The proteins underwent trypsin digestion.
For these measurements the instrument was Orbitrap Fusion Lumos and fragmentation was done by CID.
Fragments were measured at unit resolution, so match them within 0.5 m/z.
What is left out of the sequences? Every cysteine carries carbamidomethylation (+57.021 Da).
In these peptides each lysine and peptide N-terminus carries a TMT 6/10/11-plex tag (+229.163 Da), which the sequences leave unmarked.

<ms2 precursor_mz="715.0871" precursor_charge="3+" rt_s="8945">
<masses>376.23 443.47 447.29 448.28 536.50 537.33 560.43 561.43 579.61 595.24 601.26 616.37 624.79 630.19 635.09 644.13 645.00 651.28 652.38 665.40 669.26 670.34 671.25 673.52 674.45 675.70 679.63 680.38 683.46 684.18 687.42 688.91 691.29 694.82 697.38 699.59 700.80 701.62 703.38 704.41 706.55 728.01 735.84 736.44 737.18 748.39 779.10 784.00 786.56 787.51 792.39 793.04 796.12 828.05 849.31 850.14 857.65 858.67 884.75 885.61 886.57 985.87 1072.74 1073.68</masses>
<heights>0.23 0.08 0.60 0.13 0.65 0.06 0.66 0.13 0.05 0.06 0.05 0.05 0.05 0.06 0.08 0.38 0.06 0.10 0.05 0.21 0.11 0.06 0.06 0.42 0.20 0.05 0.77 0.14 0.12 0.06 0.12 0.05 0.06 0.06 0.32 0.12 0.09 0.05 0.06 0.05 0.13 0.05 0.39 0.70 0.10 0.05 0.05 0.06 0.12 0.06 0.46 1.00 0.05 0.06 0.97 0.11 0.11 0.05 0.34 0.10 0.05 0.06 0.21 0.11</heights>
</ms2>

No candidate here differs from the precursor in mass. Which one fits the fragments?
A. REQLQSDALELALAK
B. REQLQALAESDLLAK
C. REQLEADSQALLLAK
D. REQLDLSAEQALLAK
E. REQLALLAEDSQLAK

Answer: C, REQLEADSQALLLAK.

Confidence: 99%
Fragment assignments:
  376.23 y1
  447.29 y2
  560.43 y3
  673.52 y4
  786.56 y5
  857.65 y6
  1072.74 y8
  443.47 b5++
  536.50 b7++
  644.13 b9++
  679.63 b10++
  735.84 b11++
  792.39 b12++
  849.31 b13++
  884.75 b14++
  448.28 y2 iso1
  561.43 y3 iso1
  674.45 y4 iso1
  787.51 y5 iso1
  858.67 y6 iso1
  1073.68 y8 iso1